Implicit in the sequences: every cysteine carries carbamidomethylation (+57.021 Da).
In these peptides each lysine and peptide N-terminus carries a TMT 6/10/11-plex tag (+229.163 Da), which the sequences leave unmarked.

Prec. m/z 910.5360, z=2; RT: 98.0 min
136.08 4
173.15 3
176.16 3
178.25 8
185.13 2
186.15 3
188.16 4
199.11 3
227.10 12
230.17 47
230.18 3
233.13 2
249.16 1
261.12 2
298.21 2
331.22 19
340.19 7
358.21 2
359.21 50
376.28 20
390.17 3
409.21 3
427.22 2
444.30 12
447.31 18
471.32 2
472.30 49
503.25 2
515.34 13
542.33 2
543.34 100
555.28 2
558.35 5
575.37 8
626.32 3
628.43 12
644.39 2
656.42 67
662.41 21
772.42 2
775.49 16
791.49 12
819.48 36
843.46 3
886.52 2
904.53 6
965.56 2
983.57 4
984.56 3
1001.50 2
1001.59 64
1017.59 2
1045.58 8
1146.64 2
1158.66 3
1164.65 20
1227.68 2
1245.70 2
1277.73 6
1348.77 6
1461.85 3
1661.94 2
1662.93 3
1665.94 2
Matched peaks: 376.28 y1; 447.31 y2; 575.37 y3; 662.41 y4; 775.49 y5; 904.53 y6; 1001.59 y7; 1164.65 y8; 1277.73 y9; 1348.77 y10; 1461.85 y11; 359.21 b1; 472.30 b2; 543.34 b3; 656.42 b4; 819.48 b5; 1045.58 b7; 1158.66 b8; 1245.70 b9; 558.35 y3-NH3; 644.39 y4-H2O; 886.52 y6-H2O; 983.57 y7-H2O; 984.56 y7-NH3; 1146.64 y8-H2O; 1227.68 b9-H2O; 331.22 a1; 444.30 a2; 515.34 a3; 628.43 a4; 791.49 a5; 1017.59 a7; 185.13 int LA; 199.11 int PE-CO; 227.10 int PE; 233.13 int YP-CO; 261.12 int YP; 298.21 int LAL; 340.19 int PEL; 390.17 int YPE; 427.22 int PELS; 503.25 int LYPE; 555.28 int PELSQ; 626.32 int PELSQA; 136.08 immonium Y; 230.17 cleaved tag
Assignment: ELALYPELSQAK (prob. 0.99)
PTMs: only the fixed ones | Calculated monoisotopic mass: 1819.0497 Da | Precursor mass error: +4.3 ppm | Matched intensity: 93% | Bond coverage: 11 of 11 | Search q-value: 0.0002 | Protein: Phosphoglucomutase (Dhaf_2815, B8FXC0) | Protein positions: 215-226 | Measured neutral mass: 1819.057 Da

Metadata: The sample is from Desulfitobacterium hafniense DCB-2. Recorded for this sample: strain: DCB-2; material: cells; extract: OFF-Gel peptide fraction; fraction: 02. Peptides were generated by digestion with trypsin. Instrument: Orbitrap Fusion Lumos (fragmentation by HCD).